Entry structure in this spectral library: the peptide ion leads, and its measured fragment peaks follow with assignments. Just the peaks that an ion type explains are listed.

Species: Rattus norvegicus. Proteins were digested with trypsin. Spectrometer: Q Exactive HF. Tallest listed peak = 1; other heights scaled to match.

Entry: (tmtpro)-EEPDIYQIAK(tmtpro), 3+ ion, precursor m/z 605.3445
775.379: 1.000 "b4"
888.463: 0.595 "b5"
136.076: 0.589 "Y immonium"
522.357: 0.553 "y2"
451.320: 0.297 "y1"
563.299: 0.234 "b2"
635.441: 0.215 "y3"
1051.526: 0.154 "b6"
292.129: 0.115 "internal YQ"
860.468: 0.078 "a5"
746.473: 0.074 "y4-NH3"
434.257: 0.065 "b1"
213.087: 0.055 "internal PD"
1179.585: 0.054 "b7"
763.499: 0.051 "y4"
745.489: 0.042 "y4-H2O"
305.214: 0.038 "whole tag"
1023.531: 0.030 "a6"
757.369: 0.021 "b4-H2O"
535.304: 0.018 "a2"
926.564: 0.012 "y5"
1151.590: 0.012 "a7"
261.682: 0.011 "y2 2+"
Certainty: very high

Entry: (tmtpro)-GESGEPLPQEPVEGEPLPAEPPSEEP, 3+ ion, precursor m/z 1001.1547
974.511: 1.000 "b7"
655.293: 0.872 "y6"
764.375: 0.606 "b5"
540.230: 0.375 "y5-H2O"
1328.666: 0.299 "b10"
946.517: 0.248 "a7"
355.161: 0.238 "internal PQE"
512.235: 0.224 "internal PVEGE"
861.426: 0.187 "b6"
298.140: 0.158 "internal PAE"
116.071: 0.149 "y1"
411.187: 0.140 "internal EPPS"
227.103: 0.124 "y2-H2O"
226.119: 0.119 "internal PQ"
443.177: 0.105 "y4-H2O"
1199.623: 0.104 "b9"
837.361: 0.095 "y8-H2O"
952.425: 0.089 "y9"
169.097: 0.082 "internal PA"
558.240: 0.080 "y5"
736.382: 0.075 "a5"
326.169: 0.069 "internal EPV"
680.325: 0.067 "internal PQEPVE"
508.276: 0.064 "internal PLPAE"
635.333: 0.062 "b4"
383.192: 0.057 "internal PVEG"
183.149: 0.055 "internal PL-CO"
169.133: 0.052 "internal PV-CO"
491.278: 0.052 "b2"
578.310: 0.046 "b3"
956.501: 0.046 "b7-H2O"
551.283: 0.046 "internal PQEPV"
314.136: 0.045 "internal PSE"
637.282: 0.041 "y6-H2O"
395.194: 0.041 "internal PAEP"
565.297: 0.040 "internal PLPQE"
197.128: 0.039 "internal PV"
141.102: 0.038 "internal PA-CO"
211.144: 0.035 "internal PL"
282.145: 0.033 "internal PPS"
1839.883: 0.030 "b15"
Certainty: very high

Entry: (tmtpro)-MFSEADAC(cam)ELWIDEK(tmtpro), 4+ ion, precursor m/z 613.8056
695.389: 1.000 "y3"
159.092: 0.722 "W immonium"
799.397: 0.677 "b4"
451.320: 0.543 "y1"
583.323: 0.517 "b2"
436.254: 0.470 "b1"
652.344: 0.441 "b3-H2O"
808.473: 0.401 "y4"
670.355: 0.397 "b3"
985.461: 0.395 "b6"
580.362: 0.392 "y2"
1056.499: 0.371 "b7"
120.081: 0.276 "F immonium"
870.435: 0.269 "b5"
781.387: 0.236 "b4-H2O"
290.080: 0.220 "internal C(cam)E"
994.552: 0.187 "y5"
199.071: 0.174 "internal SE-H2O"
562.352: 0.170 "y2-H2O"
217.082: 0.133 "internal SE"
1345.572: 0.127 "b9"
403.164: 0.123 "internal C(cam)EL"
305.214: 0.112 "whole tag"
967.450: 0.107 "b6-H2O"
1038.488: 0.082 "b7-H2O"
677.379: 0.076 "y3-H2O"
361.117: 0.074 "internal AC(cam)E"
771.403: 0.074 "a4"
555.328: 0.070 "a2"
408.260: 0.065 "a1"
476.144: 0.065 "internal DAC(cam)E"
1644.734: 0.062 "b11"
1458.657: 0.058 "b10"
187.071: 0.056 "internal AD"
229.118: 0.053 "internal ID"
232.075: 0.053 "internal AC(cam)"
347.102: 0.045 "internal DAC(cam)"
262.086: 0.042 "internal C(cam)E-CO"
245.077: 0.042 "internal DE"
1216.526: 0.041 "b8"
1107.636: 0.040 "y6"
642.361: 0.040 "a3"
852.426: 0.036 "b5-H2O"
159.077: 0.035 "internal AD-CO"
790.463: 0.033 "y4-H2O"
201.123: 0.032 "internal ID-CO"
Certainty: very high

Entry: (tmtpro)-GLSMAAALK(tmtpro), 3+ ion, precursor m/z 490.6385
451.320: 1.000 "y1"
693.392: 0.983 "b4"
764.429: 0.713 "b5"
562.352: 0.664 "b3"
564.404: 0.495 "y2"
544.341: 0.312 "b3-H2O"
835.466: 0.253 "b6"
635.441: 0.231 "y3"
675.382: 0.204 "b4-H2O"
906.503: 0.122 "b7"
475.320: 0.115 "b2"
665.397: 0.110 "a4"
706.478: 0.099 "y4"
157.133: 0.075 "internal AL-CO"
305.214: 0.068 "whole tag"
143.081: 0.057 "internal AA"
362.236: 0.054 "b1"
115.086: 0.048 "internal AA-CO"
736.434: 0.041 "a5"
777.515: 0.033 "y5"
534.357: 0.024 "a3"
807.470: 0.022 "a6"
214.118: 0.020 "internal AAA"
447.325: 0.019 "a2"
185.128: 0.016 "internal AL"
203.085: 0.010 "internal MA"
Certainty: very high